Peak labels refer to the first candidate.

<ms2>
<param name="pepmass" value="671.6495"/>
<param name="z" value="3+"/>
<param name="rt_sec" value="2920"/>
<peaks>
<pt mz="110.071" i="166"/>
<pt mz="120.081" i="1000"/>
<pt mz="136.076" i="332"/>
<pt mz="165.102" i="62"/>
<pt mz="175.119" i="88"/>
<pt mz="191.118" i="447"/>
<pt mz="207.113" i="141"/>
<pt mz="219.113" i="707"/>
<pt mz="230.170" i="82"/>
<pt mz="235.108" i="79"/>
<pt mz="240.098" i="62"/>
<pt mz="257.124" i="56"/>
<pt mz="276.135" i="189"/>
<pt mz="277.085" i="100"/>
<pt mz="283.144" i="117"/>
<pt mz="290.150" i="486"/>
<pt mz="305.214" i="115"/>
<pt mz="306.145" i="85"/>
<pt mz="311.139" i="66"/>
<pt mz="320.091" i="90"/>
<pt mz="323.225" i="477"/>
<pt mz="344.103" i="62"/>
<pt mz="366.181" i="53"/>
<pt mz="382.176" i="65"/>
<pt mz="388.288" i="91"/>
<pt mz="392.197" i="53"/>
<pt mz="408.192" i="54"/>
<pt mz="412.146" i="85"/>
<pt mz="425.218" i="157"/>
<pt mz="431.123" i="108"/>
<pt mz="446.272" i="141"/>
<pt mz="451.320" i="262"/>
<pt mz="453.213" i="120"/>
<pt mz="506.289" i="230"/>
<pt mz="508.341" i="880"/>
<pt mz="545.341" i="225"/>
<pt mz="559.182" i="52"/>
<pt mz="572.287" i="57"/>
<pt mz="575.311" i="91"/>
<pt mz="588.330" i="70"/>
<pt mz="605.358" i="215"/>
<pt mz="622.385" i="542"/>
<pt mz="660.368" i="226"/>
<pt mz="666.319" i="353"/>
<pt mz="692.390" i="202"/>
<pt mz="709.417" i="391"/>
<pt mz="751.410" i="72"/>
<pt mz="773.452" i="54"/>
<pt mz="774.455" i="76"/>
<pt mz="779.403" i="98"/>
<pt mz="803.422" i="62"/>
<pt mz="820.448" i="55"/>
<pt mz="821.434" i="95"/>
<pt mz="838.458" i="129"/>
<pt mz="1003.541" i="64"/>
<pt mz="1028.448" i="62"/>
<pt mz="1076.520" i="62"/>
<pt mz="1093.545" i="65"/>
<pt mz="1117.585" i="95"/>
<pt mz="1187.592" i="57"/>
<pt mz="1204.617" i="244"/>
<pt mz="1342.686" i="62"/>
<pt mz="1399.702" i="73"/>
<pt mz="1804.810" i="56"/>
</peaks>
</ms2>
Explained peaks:
451.320 y1 +K[TMTpro]
508.341 y2 +G
622.385 y3 +N
709.417 y4 +S
838.458 y5 +E
219.113 b2 +FA
290.150 b3 +A
453.213 b4 +Y
1028.448 b9
605.358 y3-NH3
692.390 y4-NH3
820.448 y5-H2O
821.434 y5-NH3
1093.545 y8-CH4SO
191.118 a2
425.218 a4
207.113 internal-AY-CO
235.108 internal-AY
257.124 internal-QQ
276.135 internal-FQ
277.085 internal-M[Oxidation]E
283.144 internal-YF-CO
306.145 internal-AAY
311.139 internal-YF
320.091 internal-GDM[Oxidation]
382.176 internal-AYF
120.081 imm(F)
136.076 imm(Y)
305.214 cleaved tag
Candidates:
  FAAYFQQGDM[Oxidation]ESNGK[TMTpro] | very high
Elemental formula: C82[13C]7H130N20[15N]2O29S | Monoisotopic mass: 2011.9270 Da | Intensity explained: 65% | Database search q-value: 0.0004 | Organism: Rattus norvegicus | Measured neutral mass: 2011.927 Da | Stretches of unproven order: F1-A2, F5-D9

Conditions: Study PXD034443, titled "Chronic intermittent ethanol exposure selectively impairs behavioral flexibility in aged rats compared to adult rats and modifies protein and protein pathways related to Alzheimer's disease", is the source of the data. The sample originates from Rattus norvegicus. Sample details: material: hippocampus; time: young adult (8 weeks old at start); tmt mix: ethanol gavage and water gavage rats; fraction: 21. Proteins were cut into peptides with trypsin. The instrument in this experiment was Q Exactive HF.